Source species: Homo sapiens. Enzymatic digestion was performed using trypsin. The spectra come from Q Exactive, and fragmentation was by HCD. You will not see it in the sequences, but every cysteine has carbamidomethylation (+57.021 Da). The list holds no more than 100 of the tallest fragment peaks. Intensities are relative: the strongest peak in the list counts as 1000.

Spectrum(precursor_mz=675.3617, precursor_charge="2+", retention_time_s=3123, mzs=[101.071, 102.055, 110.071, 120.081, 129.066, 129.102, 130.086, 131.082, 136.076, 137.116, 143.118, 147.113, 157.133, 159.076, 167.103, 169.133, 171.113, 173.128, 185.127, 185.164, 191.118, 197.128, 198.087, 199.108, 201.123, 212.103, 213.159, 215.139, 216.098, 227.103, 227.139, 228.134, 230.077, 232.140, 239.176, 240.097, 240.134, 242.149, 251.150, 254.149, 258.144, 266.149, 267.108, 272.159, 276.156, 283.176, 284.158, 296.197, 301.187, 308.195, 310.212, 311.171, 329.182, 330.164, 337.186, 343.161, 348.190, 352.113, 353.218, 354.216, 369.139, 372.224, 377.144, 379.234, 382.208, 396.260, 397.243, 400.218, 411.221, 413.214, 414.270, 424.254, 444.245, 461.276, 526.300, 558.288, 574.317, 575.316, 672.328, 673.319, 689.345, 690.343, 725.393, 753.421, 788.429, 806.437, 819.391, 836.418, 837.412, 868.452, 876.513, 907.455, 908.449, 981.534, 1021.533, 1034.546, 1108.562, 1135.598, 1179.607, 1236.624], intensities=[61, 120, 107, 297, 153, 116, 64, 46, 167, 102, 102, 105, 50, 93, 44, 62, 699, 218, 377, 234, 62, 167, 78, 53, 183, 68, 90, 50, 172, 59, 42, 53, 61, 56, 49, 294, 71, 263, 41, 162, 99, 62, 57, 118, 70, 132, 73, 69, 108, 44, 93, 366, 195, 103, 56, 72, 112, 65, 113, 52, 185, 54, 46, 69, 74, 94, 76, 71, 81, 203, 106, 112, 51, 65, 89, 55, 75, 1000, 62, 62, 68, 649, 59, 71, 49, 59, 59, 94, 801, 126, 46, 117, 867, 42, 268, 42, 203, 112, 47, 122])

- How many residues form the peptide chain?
  Residue count: 13.

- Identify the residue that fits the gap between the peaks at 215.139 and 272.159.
  The peaks are 57.020 apart, matching glycine (G) with residue mass 57.021.

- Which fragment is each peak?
  y2 = 232.140, y8 = 908.449, y9 = 1021.533, y11 = 1135.598, y12 = 1236.624, b2 = 215.139, b3 = 272.159, b4 = 329.182, b8 = 753.421, b10 = 981.534, b2-H2O = 197.128, b3-H2O = 254.149, b4-H2O = 311.171, b5-H2O = 424.254, a4 = 301.187, TGG-H2O internal = 198.087, TGG internal = 216.098, GGL internal = 228.134, imm(E) = 102.055, imm(H) = 110.071

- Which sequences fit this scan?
  LTGGLVDPEVHGR
Assignment confidence: secure, 99%

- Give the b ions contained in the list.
  b2, b3, b4, b8 and b10.

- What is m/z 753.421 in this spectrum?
  The identity of the m/z 753.421 peak is b8: the first 8 residues (LTGGLVDP), charge 1+.

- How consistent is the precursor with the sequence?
  Calculated m/z 675.3622 implies an error of -0.8 ppm.

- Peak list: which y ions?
  y2, y8, y9, y11 and y12.